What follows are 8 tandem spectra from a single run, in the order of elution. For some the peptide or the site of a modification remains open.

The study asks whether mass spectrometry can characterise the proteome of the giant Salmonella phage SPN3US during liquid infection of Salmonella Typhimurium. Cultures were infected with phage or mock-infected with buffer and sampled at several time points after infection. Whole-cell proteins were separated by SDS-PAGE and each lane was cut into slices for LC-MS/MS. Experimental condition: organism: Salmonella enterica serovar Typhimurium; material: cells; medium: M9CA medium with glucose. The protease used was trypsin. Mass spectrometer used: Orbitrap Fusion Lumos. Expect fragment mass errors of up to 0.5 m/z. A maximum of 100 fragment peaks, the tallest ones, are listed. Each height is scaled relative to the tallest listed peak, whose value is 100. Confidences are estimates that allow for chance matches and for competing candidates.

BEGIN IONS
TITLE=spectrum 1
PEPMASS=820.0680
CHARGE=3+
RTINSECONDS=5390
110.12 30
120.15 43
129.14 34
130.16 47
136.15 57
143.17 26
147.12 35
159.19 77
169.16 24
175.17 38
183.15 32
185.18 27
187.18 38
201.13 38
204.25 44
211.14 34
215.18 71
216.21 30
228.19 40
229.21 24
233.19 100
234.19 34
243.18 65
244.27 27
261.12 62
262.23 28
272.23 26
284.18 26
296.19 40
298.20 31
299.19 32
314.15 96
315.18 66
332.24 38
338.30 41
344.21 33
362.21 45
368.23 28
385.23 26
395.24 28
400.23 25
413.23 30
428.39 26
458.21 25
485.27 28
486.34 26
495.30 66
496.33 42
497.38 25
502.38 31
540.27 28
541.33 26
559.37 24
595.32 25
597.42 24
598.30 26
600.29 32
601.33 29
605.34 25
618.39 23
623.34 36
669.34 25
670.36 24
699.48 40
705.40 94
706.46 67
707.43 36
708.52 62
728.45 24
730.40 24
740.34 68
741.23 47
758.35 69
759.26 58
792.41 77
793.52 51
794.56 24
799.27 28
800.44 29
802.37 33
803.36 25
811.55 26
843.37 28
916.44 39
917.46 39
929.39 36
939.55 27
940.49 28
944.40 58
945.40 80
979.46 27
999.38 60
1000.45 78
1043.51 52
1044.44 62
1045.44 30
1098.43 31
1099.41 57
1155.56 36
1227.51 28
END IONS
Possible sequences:
  SIHFDSAWVPYTNFSPIYQGK selected as M+1 (almost certain)
Identified fragments: 314.15 is y3-H2O | 705.40 is y6 | 792.41 is y7 | 159.19 is imm(W) | 758.35 is b7 | 740.34 is b7-H2O | 495.30 is y4 | 243.18 is b4(2+) | 944.40 is b8 | 136.15 is imm(Y) | 1043.51 is b9 | 793.52 is y7 iso1 | 204.25 is y2 | 120.15 is imm(F) | 201.13 is b2 | 332.24 is y3 | 929.39 is y16(2+) | 147.12 is y1 | 129.14 is y1-H2O | 344.21 is b6(2+) | 600.29 is b5 | 183.15 is b2-H2O | 110.12 is imm(H) | 485.27 is b4 | 939.55 is y8 | 669.34 is b6-H2O | 730.40 is a7

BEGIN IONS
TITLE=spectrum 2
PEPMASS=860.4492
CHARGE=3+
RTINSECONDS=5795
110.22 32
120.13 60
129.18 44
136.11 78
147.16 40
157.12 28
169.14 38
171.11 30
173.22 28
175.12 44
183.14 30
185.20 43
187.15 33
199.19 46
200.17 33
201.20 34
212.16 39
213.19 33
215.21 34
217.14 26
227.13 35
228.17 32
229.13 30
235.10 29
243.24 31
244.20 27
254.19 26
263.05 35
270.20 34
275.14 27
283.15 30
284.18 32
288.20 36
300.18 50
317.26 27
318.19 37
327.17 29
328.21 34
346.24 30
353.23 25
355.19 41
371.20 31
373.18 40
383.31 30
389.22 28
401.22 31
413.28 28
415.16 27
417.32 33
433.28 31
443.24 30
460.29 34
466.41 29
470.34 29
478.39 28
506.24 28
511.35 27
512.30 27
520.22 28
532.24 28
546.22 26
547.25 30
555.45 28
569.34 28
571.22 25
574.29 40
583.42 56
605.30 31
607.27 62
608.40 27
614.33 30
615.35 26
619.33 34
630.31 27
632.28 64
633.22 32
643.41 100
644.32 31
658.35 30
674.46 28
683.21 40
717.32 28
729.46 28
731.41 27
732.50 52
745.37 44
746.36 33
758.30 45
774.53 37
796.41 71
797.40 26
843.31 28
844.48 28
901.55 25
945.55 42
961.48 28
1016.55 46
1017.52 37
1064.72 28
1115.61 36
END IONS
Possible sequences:
  RIYSSPPC(cam)FGAQVVATVLGDEALK selected as M+1 (almost certain)
Identified fragments: 136.11 is imm(Y) | 632.28 is y6 | 607.27 is b5 | 120.13 is imm(F) | 583.42 is b10(2+) | 732.50 is b13(2+) | 1016.55 is y10 | 745.37 is y7 | 129.18 is a1 | 945.55 is y9 | 147.16 is y1 | 1017.52 is y10 iso1 | 1115.61 is y11 | 270.20 is b2 | 460.29 is y4 | 633.22 is y6 iso1 | 433.28 is b3 | 401.22 is b7(2+) | 614.33 is y6-H2O | 961.48 is b8 | 520.22 is b4 | 844.48 is y8 | 608.40 is b5 iso1 | 415.16 is b3-H2O | 217.14 is b3(2+)

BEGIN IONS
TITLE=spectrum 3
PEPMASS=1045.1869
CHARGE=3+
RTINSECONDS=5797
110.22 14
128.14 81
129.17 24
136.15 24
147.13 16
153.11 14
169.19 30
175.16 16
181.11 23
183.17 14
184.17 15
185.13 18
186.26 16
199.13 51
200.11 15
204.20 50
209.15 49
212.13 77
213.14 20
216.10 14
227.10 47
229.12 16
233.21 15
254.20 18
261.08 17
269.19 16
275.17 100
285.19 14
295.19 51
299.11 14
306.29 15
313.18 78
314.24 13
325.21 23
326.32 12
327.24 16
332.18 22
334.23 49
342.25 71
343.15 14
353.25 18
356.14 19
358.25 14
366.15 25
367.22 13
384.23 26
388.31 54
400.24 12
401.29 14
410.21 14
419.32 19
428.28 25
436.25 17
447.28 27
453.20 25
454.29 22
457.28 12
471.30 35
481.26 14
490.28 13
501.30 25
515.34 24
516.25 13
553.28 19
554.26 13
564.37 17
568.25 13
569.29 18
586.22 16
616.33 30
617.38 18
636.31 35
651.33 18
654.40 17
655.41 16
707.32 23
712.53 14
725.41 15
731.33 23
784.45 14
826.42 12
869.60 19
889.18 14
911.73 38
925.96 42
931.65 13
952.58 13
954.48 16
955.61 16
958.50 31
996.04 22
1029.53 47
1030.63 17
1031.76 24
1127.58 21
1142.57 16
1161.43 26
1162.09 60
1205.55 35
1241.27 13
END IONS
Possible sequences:
  (ac)-LADPNTASPYASYLQYGHIANIDDIIAGK (highly likely)
Identified fragments: 275.17 is y3 | 128.14 is a1 | 342.25 is b3 | 388.31 is y4 | 199.13 is a2 | 204.20 is y2 | 209.15 is b2-H2O | 1029.53 is y10 | 227.10 is b2 | 1205.55 is y22(2+) | 636.31 is b6-H2O | 958.50 is y9 | 616.33 is y6 | 366.15 is y7(2+) | 501.30 is y5 | 136.15 is imm(Y) | 1031.76 is y19(2+) | 731.33 is y7 | 707.32 is b7-H2O | 996.04 is y18(2+) | 553.28 is b5 | 1030.63 is y10 iso1 | 147.13 is y1 | 1142.57 is y11 | 725.41 is b7 | 952.58 is y17(2+) | 826.42 is y8-H2O

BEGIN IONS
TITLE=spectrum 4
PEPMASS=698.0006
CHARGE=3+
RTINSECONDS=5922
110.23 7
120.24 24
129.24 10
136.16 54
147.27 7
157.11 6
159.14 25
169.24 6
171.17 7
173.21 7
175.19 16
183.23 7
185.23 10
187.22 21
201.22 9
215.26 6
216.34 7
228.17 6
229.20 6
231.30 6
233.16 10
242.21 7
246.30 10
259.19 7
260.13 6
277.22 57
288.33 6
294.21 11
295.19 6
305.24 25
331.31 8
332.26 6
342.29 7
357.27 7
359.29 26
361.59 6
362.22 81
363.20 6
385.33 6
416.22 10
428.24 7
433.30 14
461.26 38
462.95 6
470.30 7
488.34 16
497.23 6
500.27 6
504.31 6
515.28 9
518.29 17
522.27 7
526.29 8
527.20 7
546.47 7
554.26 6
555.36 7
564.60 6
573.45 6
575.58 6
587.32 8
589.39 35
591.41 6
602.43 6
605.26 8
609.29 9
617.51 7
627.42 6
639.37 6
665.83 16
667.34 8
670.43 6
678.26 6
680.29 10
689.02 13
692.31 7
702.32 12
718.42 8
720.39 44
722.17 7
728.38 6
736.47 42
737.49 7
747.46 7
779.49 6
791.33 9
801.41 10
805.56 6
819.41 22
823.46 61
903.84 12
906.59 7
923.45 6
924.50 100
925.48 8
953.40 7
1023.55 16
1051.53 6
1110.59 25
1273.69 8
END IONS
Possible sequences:
  (+26)-DYGVGSDVYSVTSFTELAR (highly likely)
Identified fragments: 924.50 is y8 | 362.22 is b3 | 823.46 is y7 | 277.22 is a2 | 136.16 is imm(Y) | 720.39 is b7 | 736.47 is y6 | 461.26 is b4 | 589.39 is y5 | 359.29 is y3 | 305.24 is b2 | 1110.59 is y10 | 120.24 is imm(F) | 819.41 is b8 | 518.29 is b5 | 1023.55 is y9 | 488.34 is y4 | 175.19 is y1 | 433.30 is a4 | 702.32 is b7-H2O | 801.41 is b8-H2O | 246.30 is y2 | 925.48 is y8 iso1 | 605.26 is b6 | 587.32 is b6-H2O | 1273.69 is y11 | 718.42 is y6-H2O | 906.59 is y8-H2O | 737.49 is y6 iso1 | 342.29 is y3-NH3 | 470.30 is y4-H2O | 228.17 is y2-H2O | 500.27 is b5-H2O | 363.20 is b3 iso1 | 1051.53 is b10-H2O | 805.56 is y7-H2O

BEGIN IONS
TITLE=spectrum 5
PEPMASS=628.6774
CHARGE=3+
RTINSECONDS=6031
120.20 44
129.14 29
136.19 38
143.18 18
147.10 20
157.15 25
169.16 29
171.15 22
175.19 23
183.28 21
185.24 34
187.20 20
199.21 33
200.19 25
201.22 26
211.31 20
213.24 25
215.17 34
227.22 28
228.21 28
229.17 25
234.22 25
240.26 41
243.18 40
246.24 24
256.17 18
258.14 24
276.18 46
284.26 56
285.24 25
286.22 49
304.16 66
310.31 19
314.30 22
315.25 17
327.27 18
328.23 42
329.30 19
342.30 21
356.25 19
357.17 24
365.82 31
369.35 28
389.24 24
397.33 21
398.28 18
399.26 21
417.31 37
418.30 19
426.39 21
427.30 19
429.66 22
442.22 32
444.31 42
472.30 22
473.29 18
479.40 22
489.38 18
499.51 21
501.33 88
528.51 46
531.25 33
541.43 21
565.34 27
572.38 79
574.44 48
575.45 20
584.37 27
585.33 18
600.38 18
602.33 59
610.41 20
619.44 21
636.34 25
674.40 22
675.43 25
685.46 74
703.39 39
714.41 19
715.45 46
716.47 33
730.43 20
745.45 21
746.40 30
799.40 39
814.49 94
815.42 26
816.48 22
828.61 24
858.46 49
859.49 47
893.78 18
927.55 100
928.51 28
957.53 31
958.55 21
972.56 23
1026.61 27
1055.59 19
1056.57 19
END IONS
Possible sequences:
  (ac)-NFINAQQVIELAGPLSK (highly likely)
Identified fragments: 927.55 is y9 | 814.49 is y8 | 501.33 is y5 | 572.38 is y6 | 685.46 is y7 | 304.16 is b2 | 602.33 is b5 | 858.46 is b7 | 276.18 is a2 | 120.20 is imm(F) | 444.31 is y4 | 417.31 is b3 | 531.25 is b4 | 957.53 is b8 | 129.14 is a1 or y1-H2O | 928.51 is y9 iso1 | 1026.61 is y10 | 815.42 is y8 iso1 | 234.22 is y2 | 157.15 is b1 | 389.24 is a3 | 479.40 is b8(2+) | 958.55 is b8 iso1 | 730.43 is b6 | 147.10 is y1 | 600.38 is b10(2+)

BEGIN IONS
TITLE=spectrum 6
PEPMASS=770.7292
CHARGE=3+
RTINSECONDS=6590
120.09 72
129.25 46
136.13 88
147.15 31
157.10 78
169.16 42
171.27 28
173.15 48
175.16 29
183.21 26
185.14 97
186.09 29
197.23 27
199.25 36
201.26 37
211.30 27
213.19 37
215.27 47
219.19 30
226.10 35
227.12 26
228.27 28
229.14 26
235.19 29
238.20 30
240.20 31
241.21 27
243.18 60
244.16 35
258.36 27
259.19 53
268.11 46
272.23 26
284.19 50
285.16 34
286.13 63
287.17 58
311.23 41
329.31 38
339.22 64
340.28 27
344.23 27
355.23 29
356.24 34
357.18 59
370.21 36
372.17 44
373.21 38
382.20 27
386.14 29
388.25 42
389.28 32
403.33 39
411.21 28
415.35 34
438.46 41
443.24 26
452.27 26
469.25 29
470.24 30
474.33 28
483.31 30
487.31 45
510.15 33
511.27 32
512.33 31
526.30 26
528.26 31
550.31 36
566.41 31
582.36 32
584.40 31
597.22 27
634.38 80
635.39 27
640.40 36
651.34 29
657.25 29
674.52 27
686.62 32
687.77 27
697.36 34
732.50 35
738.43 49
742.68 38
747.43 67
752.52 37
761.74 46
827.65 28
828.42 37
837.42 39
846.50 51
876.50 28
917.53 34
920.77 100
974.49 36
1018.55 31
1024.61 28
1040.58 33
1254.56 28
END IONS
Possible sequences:
  IATAIANGIISYFHWFDNQK selected as M+1 (almost certain)
Identified fragments: 920.77 is y15(2+) | 185.14 is b2 | 136.13 is imm(Y) | 157.10 is a2 | 120.09 is imm(F) | 286.13 is b3 | 357.18 is b4 | 837.42 is y6 | 742.68 is y11(2+) | 974.49 is y7 | 686.62 is y10(2+) | 147.15 is y1 | 470.24 is b5 | 651.34 is y5 | 452.27 is b5-H2O

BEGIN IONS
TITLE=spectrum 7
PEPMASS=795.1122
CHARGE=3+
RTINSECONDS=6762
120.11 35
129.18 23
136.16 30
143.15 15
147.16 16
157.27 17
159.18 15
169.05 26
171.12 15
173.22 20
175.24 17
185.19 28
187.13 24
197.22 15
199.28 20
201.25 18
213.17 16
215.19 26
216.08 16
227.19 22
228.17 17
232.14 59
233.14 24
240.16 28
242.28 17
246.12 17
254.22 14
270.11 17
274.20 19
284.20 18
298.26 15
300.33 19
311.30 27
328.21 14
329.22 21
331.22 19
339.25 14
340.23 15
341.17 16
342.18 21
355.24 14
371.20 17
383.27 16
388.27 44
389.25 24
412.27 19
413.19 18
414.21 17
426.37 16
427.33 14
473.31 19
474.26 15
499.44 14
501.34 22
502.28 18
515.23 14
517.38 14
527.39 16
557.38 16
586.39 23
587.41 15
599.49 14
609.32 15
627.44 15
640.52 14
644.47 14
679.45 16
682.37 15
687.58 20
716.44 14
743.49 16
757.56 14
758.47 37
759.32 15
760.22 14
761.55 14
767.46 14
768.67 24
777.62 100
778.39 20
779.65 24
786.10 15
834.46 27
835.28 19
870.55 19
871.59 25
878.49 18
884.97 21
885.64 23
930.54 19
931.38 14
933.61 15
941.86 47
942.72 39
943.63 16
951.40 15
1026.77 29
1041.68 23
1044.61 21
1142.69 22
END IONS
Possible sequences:
  AC(cam)VGIITN(deam)PVNTTVAIAAEVLKK (about even)
  AC(cam)VGIITNPVN(deam)TTVAIAAEVLKK (less likely)
These differ only in where the modification sits.
Identified fragments (first sequence): 777.62 is y15(2+) | 232.14 is b2 | 941.86 is y18(2+) | 388.27 is y3 or b4 | 758.47 is y7 | 871.59 is y8 | 1041.68 is y10 | 885.64 is y17(2+) | 501.34 is b5 | 1142.69 is y11 | 687.58 is y6 | 331.22 is b3 | 147.16 is y1 | 759.32 is y7 iso1

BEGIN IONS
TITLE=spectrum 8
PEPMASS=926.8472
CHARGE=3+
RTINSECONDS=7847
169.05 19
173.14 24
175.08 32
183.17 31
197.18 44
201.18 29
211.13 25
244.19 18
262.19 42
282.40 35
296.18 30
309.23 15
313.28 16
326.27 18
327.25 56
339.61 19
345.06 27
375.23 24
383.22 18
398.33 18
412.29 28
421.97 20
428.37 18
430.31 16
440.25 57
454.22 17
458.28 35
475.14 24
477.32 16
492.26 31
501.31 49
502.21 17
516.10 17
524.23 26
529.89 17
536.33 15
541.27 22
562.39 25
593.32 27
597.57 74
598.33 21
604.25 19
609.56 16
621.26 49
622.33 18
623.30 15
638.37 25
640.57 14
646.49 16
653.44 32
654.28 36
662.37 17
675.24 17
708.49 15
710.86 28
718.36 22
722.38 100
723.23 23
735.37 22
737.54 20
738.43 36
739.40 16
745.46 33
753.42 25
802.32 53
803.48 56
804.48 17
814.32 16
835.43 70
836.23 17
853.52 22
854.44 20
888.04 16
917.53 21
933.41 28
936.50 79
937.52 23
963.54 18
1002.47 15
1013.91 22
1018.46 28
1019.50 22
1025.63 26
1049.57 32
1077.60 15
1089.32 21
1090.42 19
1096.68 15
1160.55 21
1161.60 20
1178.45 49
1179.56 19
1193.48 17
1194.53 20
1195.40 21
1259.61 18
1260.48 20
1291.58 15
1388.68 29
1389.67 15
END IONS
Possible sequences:
  SLGSLPVVPLALENPIELTLTEW(diox)VR (highly likely)
Identified fragments: 722.38 is y5 | 936.50 is y7 | 835.43 is y6 | 440.25 is b5-H2O | 621.26 is y4 | 1178.45 is y9 | 654.28 is b7 | 458.28 is b5 | 1049.57 is y8 | 175.08 is y1 | 492.26 is y3 | 1388.68 is y11 | 201.18 is b2 | 753.42 is b8 | 173.14 is a2 | 937.52 is y7 iso1 | 723.23 is y5 iso1 | 1160.55 is y9-H2O | 604.25 is y4-NH3 | 1179.56 is y9 iso1 | 622.33 is y4 iso1 | 963.54 is b10 or b19-H2O(2+) | 646.49 is y10(2+) | 430.31 is a5 | 1291.58 is y10 | 1389.67 is y11 iso1